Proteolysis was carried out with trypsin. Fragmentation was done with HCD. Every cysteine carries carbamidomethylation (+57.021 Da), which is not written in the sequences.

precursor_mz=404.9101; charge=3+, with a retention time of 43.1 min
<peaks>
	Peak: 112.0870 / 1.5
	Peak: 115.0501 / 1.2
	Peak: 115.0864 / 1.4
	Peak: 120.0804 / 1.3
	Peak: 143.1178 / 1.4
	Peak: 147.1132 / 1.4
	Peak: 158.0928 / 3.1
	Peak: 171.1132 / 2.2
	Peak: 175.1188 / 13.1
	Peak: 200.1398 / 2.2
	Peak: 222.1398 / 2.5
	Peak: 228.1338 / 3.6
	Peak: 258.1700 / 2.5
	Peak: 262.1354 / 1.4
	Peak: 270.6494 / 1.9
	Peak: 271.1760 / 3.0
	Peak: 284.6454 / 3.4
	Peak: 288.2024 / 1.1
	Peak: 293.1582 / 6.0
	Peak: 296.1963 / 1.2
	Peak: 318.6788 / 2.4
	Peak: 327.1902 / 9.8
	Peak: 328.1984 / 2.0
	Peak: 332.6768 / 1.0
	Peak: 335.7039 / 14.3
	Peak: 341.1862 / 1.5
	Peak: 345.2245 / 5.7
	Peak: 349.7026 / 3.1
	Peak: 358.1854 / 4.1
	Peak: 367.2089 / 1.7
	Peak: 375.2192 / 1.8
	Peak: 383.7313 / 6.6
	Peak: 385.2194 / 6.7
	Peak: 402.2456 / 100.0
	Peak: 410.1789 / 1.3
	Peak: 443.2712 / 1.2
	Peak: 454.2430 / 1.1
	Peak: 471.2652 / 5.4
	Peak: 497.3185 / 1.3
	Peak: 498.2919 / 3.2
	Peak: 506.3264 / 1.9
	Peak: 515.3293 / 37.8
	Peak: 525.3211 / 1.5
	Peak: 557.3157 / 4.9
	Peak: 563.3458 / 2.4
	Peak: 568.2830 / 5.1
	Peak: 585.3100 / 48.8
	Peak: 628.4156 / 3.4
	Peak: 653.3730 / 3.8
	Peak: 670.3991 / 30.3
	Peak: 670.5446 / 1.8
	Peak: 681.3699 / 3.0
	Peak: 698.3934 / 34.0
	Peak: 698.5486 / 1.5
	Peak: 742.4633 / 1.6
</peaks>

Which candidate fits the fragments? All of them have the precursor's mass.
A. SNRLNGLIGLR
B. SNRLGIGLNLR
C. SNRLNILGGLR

Choose C, SNRLNILGGLR.

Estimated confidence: 99%
What each peak is: 112.0870 = imm R-NH3, 115.0501 = internal-GG, 143.1178 = internal-LG-CO, 158.0928 = y1-NH3+, 171.1132 = internal-LG, 175.1188 = y1+, 200.1398 = internal-LN-CO, 228.1338 = internal-LN, 258.1700 = y5++, 271.1760 = y2-NH3+, 284.6454 = b5-NH3++, 288.2024 = y2+, 293.1582 = b5++, 328.1984 = y3-NH3+, 341.1862 = b6-NH3++, 345.2245 = y3+, 349.7026 = b6++, 358.1854 = b3+, 385.2194 = y4-NH3+, 402.2456 = y4+, 443.2712 = a4+, 454.2430 = b4-NH3+, 471.2652 = b4+, 497.3185 = internal-RLNI, 506.3264 = y9++, 515.3293 = y5+, 557.3157 = a5+, 563.3458 = y10++, 568.2830 = b5-NH3+, 585.3100 = b5+, 628.4156 = y6+, 670.3991 = a6+, 681.3699 = b6-NH3+, 698.3934 = b6+, 742.4633 = y7+